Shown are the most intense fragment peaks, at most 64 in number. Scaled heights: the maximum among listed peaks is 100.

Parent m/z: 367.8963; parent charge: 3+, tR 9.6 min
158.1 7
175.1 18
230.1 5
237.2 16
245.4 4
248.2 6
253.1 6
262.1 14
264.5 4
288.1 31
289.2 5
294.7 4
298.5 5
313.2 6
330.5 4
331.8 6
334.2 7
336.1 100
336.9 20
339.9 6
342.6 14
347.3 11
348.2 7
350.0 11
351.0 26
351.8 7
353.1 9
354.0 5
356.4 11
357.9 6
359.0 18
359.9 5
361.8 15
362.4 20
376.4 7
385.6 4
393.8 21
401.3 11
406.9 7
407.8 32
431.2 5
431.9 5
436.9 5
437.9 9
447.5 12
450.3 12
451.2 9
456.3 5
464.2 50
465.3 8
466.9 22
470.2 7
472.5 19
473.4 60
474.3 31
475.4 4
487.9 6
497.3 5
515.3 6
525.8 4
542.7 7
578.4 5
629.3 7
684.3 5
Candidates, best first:
  [TMT6plex]-SRNNILR (probable, 95%)
Modified residues: a TMT 6/10/11-plex tag on the N-terminus | Formula: C43[13C]4H85N16[15N]O13 | Mass error: +4.8 ppm | Matched intensity: 28% | Cleavages seen: 5 of 6 | From protein: Isocitrate dehydrogenase [NAD] subunit gamma 1, mitochondrial (Idh3g, P70404)
Annotation:
m/z 473.4: b2+
m/z 464.2: b6++
m/z 407.8: b5++
m/z 288.1: y2+
m/z 175.1: y1+
m/z 237.2: b2++
m/z 401.3: y3+
m/z 629.3: y5+
m/z 515.3: y4+

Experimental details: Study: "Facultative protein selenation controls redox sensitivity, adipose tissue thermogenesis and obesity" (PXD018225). Sample source (organism): Mus musculus. The proteins had been digested by trypsin. MS instrument: LTQ Orbitrap Velos | fragmentation: CID. MS2 resolution: low (0.5 m/z tolerance).